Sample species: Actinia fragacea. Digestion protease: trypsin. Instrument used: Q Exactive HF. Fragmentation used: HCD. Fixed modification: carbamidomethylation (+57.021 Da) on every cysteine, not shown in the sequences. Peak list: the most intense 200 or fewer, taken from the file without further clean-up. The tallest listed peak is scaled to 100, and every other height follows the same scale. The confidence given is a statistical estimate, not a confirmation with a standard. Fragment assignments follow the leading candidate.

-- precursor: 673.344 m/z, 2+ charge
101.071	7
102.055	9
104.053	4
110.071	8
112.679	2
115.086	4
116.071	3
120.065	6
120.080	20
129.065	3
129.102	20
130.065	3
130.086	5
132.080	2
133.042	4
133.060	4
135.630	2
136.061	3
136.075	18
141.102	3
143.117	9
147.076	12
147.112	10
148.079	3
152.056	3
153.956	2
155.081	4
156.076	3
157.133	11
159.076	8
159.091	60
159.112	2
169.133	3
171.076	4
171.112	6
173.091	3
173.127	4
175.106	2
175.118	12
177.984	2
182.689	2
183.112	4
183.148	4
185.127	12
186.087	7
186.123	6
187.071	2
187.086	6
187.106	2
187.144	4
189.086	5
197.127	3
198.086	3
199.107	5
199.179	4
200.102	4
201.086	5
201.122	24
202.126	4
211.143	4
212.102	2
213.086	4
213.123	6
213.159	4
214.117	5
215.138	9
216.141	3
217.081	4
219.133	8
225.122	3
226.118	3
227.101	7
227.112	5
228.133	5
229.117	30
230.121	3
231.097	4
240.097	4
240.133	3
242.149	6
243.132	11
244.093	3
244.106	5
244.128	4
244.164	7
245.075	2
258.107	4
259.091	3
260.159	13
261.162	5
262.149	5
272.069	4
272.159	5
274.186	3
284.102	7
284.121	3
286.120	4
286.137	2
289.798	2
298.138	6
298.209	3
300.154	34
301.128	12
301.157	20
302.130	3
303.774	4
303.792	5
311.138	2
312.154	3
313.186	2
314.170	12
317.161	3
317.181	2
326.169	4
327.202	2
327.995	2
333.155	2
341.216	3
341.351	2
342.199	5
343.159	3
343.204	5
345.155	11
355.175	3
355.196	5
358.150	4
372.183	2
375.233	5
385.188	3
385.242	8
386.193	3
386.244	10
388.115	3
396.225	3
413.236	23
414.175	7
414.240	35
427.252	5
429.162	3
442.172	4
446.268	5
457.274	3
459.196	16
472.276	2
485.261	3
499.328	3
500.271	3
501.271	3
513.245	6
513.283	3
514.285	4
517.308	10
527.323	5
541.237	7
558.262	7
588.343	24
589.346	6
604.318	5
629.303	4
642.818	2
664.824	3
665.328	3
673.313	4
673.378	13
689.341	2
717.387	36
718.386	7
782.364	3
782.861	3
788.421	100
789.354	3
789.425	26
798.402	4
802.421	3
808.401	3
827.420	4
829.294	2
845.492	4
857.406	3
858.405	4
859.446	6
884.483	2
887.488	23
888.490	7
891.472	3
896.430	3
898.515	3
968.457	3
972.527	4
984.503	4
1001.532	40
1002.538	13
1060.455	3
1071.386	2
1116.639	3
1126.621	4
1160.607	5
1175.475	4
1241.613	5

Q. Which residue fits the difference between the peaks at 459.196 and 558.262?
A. Measured gap 99.066 versus residue mass 99.068: a match to valine (V).

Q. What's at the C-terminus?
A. R, arginine.

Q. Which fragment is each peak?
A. 175.118 is y1, 262.149 is y2, 375.233 is y3, 446.268 is y4, 517.308 is y5, 588.343 is y6, 717.387 is y7, 788.421 is y8, 887.488 is y9, 1001.532 is y10, 159.076 is b2, 345.155 is b3, 459.196 is b4, 558.262 is b5, 629.303 is b6, 984.503 is y10-NH3, 442.172 is b4-NH3, 541.237 is b5-NH3, 317.161 is a3, 664.824 is prec-NH3++, 214.117 is internal-AAA, 272.159 is internal-AIS, 300.154 is internal-VAE, 327.202 is internal-AAAI, 343.159 is internal-AEAA, 358.150 is internal-GWN, 102.055 is imm(E), 159.091 is imm(W), 589.346 is y6 M+1, 665.328 is prec-NH3++ M+1, 718.386 is y7 M+1, 789.425 is y8 M+1, 888.490 is y9 M+1, 1002.538 is y10 M+1

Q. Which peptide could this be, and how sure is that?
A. {"TGWNVAEAAAISR": "high, 99%"}

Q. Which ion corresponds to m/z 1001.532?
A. What appears at m/z 1001.532 is y10, namely the last 10 residues (NVAEAAAISR), charge 1+.

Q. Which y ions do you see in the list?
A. y1, y2, y3, y4, y5, y6, y7, y8, y9 and y10.

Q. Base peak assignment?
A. The peak at m/z 788.421 is the ion y8, which here means the last 8 residues (AEAAAISR), charge 1+.

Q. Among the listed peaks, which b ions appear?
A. b2, b3, b4, b5 and b6.